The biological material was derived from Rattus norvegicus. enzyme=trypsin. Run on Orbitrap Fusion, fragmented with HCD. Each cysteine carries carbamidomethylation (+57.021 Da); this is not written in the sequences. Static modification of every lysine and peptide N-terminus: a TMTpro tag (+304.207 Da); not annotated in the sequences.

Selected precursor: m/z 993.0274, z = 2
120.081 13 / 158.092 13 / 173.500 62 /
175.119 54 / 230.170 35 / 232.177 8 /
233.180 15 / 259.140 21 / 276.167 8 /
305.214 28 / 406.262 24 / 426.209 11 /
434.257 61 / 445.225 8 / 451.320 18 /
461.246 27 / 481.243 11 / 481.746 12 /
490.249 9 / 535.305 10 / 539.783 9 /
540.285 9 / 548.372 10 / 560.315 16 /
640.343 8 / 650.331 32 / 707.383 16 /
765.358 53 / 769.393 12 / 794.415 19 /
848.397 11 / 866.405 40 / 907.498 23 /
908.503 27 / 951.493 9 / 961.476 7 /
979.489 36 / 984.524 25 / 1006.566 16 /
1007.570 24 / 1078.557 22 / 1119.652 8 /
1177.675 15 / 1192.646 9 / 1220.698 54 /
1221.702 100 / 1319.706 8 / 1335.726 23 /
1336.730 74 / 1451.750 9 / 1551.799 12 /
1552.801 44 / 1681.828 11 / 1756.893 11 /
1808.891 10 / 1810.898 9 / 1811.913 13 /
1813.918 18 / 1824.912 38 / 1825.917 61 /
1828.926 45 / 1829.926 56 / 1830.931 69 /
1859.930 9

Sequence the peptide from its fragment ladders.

The precursor has m/z 993.0274 and charge 2+, which gives a neutral mass of 1984.040 Da.

y ladder from the C-terminus, baseline water + proton = 19.018:
y1 175.119: +156.101 = R
y2 276.167: +101.048 = T
y4 461.246: +185.079 = maybe A + N, or G + Q; order not shown
y5 560.315: +99.069 = V
y6 707.383: +147.068 = F
y7 794.415: +87.032 = S
y8 907.498: +113.083 = L/I
y9 1006.566: +99.068 = V
y10 1119.652: +113.086 = L/I
y11 1220.698: +101.046 = T
y12 1335.726: +115.028 = D
y14 1551.799: +216.073 = maybe D + T, or E + S; order not shown
Step from the last y ion to MH+: 433.25 = E with the terminal +304.21

b ladder as read from the N-terminus, with a proton (1.007) as the base:
b1 434.257: +433.250 = E with the terminal +304.21
b2 535.305: +101.048 = T
b3 650.331: +115.026 = D
b4 765.358: +115.027 = D
b5 866.405: +101.047 = T
b6 979.489: +113.084 = L/I
b7 1078.557: +99.068 = V

From these steps alone: ETDDTLVLSFV<185.079>TR. L stands for leucine or isoleucine, which have the same mass.

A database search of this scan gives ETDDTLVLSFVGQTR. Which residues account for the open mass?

- GQ: calculated 185.080, observed 185.079
Calculated mass 1984.044 Da; observed 1984.040 Da.

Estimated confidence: confident, 99%
Assignments:
120.081 F immonium
158.092 y1-NH3
175.119 y1
259.140 y2-NH3
276.167 y2
305.214 tag ion
406.262 a1
434.257 b1
461.246 y4
535.305 b2
560.315 y5
650.331 b3
707.383 y6
765.358 b4
794.415 y7
848.397 b5-H2O
866.405 b5
907.498 y8
908.503 y8 iso1
951.493 a6
961.476 b6-H2O
979.489 b6
984.524 prec-NH3^2
1006.566 y9
1078.557 b7
1119.652 y10
1220.698 y11
1335.726 y12
1551.799 y14